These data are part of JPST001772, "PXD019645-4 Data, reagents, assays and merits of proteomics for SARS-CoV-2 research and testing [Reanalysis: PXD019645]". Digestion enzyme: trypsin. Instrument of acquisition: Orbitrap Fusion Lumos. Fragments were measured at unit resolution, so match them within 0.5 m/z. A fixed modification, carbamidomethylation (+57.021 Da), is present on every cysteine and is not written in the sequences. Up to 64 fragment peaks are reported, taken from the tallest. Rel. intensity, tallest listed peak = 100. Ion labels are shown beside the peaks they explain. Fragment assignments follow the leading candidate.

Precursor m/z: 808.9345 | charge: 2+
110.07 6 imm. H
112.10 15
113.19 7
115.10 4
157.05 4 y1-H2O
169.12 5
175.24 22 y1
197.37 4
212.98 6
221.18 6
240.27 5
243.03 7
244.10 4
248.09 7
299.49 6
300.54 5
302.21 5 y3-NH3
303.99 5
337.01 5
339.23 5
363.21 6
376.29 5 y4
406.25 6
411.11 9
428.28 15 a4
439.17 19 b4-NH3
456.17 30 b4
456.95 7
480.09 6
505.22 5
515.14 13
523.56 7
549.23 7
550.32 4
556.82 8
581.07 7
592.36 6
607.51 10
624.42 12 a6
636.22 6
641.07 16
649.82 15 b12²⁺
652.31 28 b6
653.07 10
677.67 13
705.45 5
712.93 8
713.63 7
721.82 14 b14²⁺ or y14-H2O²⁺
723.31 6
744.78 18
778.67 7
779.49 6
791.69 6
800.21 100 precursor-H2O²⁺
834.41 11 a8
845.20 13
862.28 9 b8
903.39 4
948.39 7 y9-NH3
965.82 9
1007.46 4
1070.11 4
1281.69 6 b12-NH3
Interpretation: RGLEPVPIQHNGGSR (prob. 90%)
Modifications: none; Precursor error: +0.1 ppm; Intensity explained: 48%; Backbone bonds with an ion: 6 of 14; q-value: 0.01; Precursor neutral mass: 1615.854 Da; Order not shown by the fragments: R1-E4, P5-V6, P7-I8, Q9-N11, G13-S14